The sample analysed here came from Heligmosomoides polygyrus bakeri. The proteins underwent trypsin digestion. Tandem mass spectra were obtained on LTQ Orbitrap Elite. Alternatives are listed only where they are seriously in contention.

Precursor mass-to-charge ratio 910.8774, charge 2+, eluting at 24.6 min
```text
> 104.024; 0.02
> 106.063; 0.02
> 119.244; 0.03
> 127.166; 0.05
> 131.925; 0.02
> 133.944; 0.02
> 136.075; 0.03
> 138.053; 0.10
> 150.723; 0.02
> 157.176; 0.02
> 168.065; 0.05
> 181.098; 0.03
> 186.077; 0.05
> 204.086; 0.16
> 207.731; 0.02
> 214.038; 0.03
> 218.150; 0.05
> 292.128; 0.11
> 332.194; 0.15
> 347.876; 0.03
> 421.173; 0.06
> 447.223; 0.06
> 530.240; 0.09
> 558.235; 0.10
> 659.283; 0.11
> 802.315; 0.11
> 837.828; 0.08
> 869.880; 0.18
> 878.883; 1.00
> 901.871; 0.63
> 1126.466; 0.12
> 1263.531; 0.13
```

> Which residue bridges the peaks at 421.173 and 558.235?
Observed 137.062, residue mass 137.059, matched to histidine (H).

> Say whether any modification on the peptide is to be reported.
The answer is yes: oxidation on M10.

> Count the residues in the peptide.
It has 15 residues.

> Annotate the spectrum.
218.150 = y2 +AK, 332.194 = y3 +N, 447.223 = y4 +D, 1263.531 = y11, 292.128 = b2 +YQ, 421.173 = b3 +E, 558.235 = b4 +H, 659.283 = b5 +T, 1126.466 = b9, 802.315 = b13²⁺, 837.828 = b14²⁺ +A, 530.240 = a4, 878.883 = p-CH4SO²⁺, 901.871 = p-H2O²⁺, 136.075 = Y immonium

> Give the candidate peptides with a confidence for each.
YQEHTNTHDM[+15.9949]TDNAK
Confidence: 98%
Other candidates: none in contention

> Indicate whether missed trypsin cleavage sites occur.
Missed sites: 0.

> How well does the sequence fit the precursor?
Error -1.6 ppm vs. calculated m/z 910.8788.